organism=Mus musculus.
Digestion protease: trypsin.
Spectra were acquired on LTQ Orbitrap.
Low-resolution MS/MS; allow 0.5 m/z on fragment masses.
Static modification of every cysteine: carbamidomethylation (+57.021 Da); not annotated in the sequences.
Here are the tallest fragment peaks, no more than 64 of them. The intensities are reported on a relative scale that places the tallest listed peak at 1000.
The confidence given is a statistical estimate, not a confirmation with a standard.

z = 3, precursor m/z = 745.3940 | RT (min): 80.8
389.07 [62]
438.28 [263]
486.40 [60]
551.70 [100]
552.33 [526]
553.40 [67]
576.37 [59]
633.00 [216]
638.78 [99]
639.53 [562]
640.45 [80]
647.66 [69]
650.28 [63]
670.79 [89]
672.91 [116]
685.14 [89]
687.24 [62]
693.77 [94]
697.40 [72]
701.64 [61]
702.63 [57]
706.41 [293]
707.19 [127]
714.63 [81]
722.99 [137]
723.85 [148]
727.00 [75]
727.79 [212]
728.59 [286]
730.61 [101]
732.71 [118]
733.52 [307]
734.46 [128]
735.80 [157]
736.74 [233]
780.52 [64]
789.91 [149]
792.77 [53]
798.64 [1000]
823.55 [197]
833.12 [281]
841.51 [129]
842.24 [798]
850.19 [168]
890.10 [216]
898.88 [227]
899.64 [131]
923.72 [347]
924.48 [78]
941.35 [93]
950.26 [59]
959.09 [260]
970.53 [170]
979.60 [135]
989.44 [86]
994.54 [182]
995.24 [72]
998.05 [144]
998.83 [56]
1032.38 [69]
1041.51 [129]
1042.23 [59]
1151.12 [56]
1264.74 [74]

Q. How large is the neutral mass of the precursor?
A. Neutral mass = 3 × (m/z − 1.00728) = 2233.160 Da.

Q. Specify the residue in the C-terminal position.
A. Lysine, K.

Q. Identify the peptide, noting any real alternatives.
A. {"DMAAFNER(+6)PIIFALSNPTSK(+6)": "99%"}

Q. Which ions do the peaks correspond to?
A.
m/z 438.28: y(4)
m/z 552.33: y(5)
m/z 639.53: y(6)
m/z 823.55: y(8)
m/z 970.53: y(9)
m/z 647.66: y(12)++
m/z 728.59: y(13)++
m/z 850.19: y(15)++
m/z 923.72: y(16)++
m/z 959.09: y(17)++
m/z 994.54: y(18)++
m/z 389.07: b(4)
m/z 650.28: b(6)
m/z 941.35: b(8)
m/z 576.37: b(10)++
m/z 1264.74: b(11)
m/z 633.00: b(11)++
m/z 706.41: b(12)++
m/z 798.64: b(14)++
m/z 842.24: b(15)++
m/z 898.88: b(16)++
m/z 998.05: b(18)++
m/z 1041.51: b(19)++
m/z 697.40: b(12)-H2O++
m/z 833.12: b(15)-H2O++
m/z 890.10: b(16)-H2O++
m/z 553.40: y(5) M+1
m/z 640.45: y(6) M+1

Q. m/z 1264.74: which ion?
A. The ion b(11) accounts for m/z 1264.74: the first 11 residues (DMAAFNERPII), charge 1+.

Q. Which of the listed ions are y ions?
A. y4, y5, y6, y8, y9, y12, y13, y15, y16, y17 and y18.

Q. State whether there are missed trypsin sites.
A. Missed cleavages: none.